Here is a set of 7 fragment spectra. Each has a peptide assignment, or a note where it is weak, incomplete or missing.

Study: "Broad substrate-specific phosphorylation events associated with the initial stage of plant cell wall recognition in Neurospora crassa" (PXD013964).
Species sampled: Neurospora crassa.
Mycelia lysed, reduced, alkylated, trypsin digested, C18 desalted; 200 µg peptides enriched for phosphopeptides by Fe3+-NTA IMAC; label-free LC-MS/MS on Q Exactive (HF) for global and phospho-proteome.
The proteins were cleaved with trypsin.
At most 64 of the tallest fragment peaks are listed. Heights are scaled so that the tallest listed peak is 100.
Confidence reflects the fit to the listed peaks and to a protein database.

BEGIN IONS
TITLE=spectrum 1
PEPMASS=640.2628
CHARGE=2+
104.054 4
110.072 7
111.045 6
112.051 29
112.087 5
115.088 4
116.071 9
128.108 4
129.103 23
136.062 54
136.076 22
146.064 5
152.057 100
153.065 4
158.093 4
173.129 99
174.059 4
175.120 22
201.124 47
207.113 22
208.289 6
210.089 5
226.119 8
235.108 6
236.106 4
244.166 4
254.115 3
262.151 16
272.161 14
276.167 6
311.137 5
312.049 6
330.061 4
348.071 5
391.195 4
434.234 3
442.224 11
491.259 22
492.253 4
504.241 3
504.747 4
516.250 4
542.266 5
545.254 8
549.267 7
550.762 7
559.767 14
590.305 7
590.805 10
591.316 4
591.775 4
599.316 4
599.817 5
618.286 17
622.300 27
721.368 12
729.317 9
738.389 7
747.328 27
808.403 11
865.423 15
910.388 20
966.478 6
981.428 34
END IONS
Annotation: 112.087 -> imm. R-NH3; 136.076 -> imm. Y; 158.093 -> y1-NH3; 173.129 -> a2; 175.120 -> y1; 201.124 -> b2; 244.166 -> a3; 262.151 -> y2; 272.161 -> b3; 391.195 -> y3; 549.267 -> y5; 618.286 -> y6-H3PO4; 747.328 -> y7-H3PO4; 910.388 -> y8-H3PO4; 981.428 -> y9-H3PO4
Matches: {"SIAYES(ph)GTESR": "99%"}

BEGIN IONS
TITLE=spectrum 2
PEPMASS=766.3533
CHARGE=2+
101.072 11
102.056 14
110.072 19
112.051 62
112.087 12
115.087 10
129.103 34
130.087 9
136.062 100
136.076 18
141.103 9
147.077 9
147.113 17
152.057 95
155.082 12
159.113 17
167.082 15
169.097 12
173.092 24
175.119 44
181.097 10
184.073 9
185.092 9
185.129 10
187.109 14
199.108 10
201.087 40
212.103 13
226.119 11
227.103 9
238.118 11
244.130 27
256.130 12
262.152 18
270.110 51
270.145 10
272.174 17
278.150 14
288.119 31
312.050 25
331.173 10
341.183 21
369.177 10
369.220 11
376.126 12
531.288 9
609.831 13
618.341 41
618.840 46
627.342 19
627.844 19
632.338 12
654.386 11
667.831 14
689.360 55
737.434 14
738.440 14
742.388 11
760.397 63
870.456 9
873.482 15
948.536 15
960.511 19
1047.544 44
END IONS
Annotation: 102.056 -> imm. E; 112.087 -> imm. R-NH3; 173.092 -> a2; 175.119 -> y1; 201.087 -> b2; 262.152 -> y2; 270.110 -> b3-H2O; 288.119 -> b3; 331.173 -> y3-H3PO4; 369.177 -> b4-H2O; 531.288 -> y5-H3PO4; 632.338 -> y6-H3PO4; 689.360 -> y7-H3PO4; 760.397 -> y8-H3PO4; 873.482 -> y9-H3PO4; 960.511 -> y10-H3PO4; 1047.544 -> y11-H3PO4
Matches: {"AESVSSIAGTTVS(ph)SR": "80%", "AESVSSIAGTT(ph)VSSR": "10%", "AESVSSIAGTTVSS(ph)R": "10%"}

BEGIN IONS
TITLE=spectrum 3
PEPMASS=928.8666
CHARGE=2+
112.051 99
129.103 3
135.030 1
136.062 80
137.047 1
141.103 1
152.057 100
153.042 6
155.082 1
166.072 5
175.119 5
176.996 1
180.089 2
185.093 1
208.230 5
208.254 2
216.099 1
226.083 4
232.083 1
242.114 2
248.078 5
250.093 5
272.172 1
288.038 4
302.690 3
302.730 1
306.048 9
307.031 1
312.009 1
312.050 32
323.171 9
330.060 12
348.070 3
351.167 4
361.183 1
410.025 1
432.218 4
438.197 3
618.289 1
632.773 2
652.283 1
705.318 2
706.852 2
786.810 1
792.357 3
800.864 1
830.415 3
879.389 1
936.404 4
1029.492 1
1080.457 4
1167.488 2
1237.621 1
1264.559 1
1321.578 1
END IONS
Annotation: 155.082 -> a2; 175.119 -> y1; 242.114 -> a3; 351.167 -> b4-H2O; 361.183 -> y3; 432.218 -> y4; 438.197 -> b5-H3PO4; 618.289 -> y6; 632.773 -> y14²⁺; 652.283 -> y15-H2O²⁺; 705.318 -> y7; 792.357 -> y8; 879.389 -> y9; 936.404 -> y10; 1080.457 -> y12; 1167.488 -> y13; 1264.559 -> y14; 1321.578 -> y15
Matches: {"(pyro)-QASVS(ph)GPSGSGSSSGEAGER": "70%", "(pyro)-QAS(ph)VSGPSGSGSSSGEAGER": "20%"}

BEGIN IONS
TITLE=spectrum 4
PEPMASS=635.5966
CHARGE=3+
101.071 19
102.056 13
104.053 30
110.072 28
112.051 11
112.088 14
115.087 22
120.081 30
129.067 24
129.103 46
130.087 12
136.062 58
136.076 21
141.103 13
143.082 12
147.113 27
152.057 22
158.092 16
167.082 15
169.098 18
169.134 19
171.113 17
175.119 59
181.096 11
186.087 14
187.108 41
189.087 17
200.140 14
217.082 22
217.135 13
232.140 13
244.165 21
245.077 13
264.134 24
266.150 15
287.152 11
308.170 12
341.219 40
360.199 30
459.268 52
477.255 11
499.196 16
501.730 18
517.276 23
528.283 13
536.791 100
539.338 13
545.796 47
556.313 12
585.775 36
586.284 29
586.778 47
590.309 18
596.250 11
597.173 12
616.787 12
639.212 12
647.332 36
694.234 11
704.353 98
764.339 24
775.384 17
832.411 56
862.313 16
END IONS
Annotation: 104.053 -> imm. M; 112.088 -> imm. R-NH3; 158.092 -> y1-NH3; 175.119 -> y1; 186.087 -> GAG internal; 266.150 -> PPA internal; 360.199 -> y3; 459.268 -> y4; 590.309 -> y5; 597.173 -> b5-H3PO4; 647.332 -> y6; 694.234 -> b6-H3PO4; 704.353 -> y7; 775.384 -> y8; 832.411 -> y9; 862.313 -> b8-H3PO4
Matches: {"S(ph)MTNT(ph)PPALGAGGMVNAR": "70%", "SMT(ph)NT(ph)PPALGAGGMVNAR": "20%", "S(ph)MT(ph)NTPPALGAGGMVNAR": "5%"}

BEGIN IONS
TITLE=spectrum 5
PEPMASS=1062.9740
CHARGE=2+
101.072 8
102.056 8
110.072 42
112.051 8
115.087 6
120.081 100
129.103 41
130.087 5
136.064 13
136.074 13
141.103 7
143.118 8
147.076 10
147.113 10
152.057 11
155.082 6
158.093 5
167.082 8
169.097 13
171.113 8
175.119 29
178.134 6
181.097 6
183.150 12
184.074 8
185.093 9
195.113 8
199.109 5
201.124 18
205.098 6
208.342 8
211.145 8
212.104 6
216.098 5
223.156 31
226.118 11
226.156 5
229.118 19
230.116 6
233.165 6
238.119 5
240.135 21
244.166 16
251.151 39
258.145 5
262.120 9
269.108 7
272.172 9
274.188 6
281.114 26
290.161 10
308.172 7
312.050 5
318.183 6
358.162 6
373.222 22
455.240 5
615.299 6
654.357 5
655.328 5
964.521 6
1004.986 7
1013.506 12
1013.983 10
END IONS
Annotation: 102.056 -> imm. E; 110.072 -> imm. H; 120.081 -> imm. F; 158.093 -> y1-NH3; 175.119 -> y1; 223.156 -> a2; 251.151 -> b2; 290.161 -> b3-H2O; 308.172 -> b3; 318.183 -> LGF internal; 373.222 -> y3; 455.240 -> b4; 654.357 -> y6-H3PO4; 655.328 -> b6; 1013.983 -> precursor-H3PO4²⁺
Matches: {"HLGFAEEASMGAATPTT(ph)PTR": "45%", "HLGFAEEASMGAAT(ph)PTTPTR": "20%", "HLGFAEEAS(ph)MGAATPTTPTR": "15%", "HLGFAEEASMGAATPT(ph)TPTR": "10%"}

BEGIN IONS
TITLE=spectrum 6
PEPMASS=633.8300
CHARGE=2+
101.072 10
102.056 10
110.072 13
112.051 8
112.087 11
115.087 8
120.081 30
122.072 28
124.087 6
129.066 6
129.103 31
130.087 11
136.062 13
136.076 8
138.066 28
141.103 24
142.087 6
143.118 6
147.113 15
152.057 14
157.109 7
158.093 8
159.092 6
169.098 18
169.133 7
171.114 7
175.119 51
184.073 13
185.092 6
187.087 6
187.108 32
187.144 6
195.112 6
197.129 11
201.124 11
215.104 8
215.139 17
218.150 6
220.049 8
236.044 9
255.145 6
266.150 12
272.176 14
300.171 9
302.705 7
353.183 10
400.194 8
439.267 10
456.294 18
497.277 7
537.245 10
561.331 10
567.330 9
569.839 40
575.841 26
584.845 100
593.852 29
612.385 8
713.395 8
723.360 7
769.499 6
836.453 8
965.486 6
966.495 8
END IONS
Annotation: 112.087 -> imm. R-NH3; 157.109 -> y1-H2O; 158.093 -> y1-NH3; 175.119 -> y1; 400.194 -> b4-H3PO4; 439.267 -> y4-NH3; 456.294 -> y4; 584.845 -> precursor-H3PO4²⁺; 713.395 -> b7-H3PO4; 769.499 -> y7
Matches: {"RSSS(ph)SLLPALR": "40%", "RS(ph)SSSLLPALR": "20%", "RSS(ph)SSLLPALR": "20%"}

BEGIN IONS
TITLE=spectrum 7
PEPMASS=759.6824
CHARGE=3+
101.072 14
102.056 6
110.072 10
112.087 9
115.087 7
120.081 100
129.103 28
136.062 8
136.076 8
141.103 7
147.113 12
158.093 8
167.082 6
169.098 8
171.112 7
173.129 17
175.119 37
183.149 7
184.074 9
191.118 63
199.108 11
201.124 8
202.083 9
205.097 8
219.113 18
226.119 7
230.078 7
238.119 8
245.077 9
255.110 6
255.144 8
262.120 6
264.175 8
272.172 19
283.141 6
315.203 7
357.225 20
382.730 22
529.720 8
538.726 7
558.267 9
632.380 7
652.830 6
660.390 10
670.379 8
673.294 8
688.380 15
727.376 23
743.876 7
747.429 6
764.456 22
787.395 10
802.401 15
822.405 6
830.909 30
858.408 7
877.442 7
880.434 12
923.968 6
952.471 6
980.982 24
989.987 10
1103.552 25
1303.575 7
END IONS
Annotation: 102.056 -> imm. E; 112.087 -> imm. R-NH3; 120.081 -> imm. F; 158.093 -> y1-NH3; 171.112 -> VA internal; 173.129 -> SL-CO internal; 175.119 -> y1; 191.118 -> a2; 201.124 -> SL internal; 202.083 -> GGS internal; 205.097 -> FG internal; 219.113 -> b2; 262.120 -> FGG internal; 357.225 -> y3-H2O; 743.876 -> y14-H3PO4²⁺; 787.395 -> y15-H3PO4²⁺; 830.909 -> y16-H3PO4²⁺; 880.434 -> y17-H3PO4²⁺; 952.471 -> y19-H3PO4²⁺; 980.982 -> y20-H3PO4²⁺; 1103.552 -> y10
Matches: {"AFGGSVSSGSRT(ph)PENMSVASLR": "65%", "AFGGSVSSGS(ph)RTPENMSVASLR": "30%"}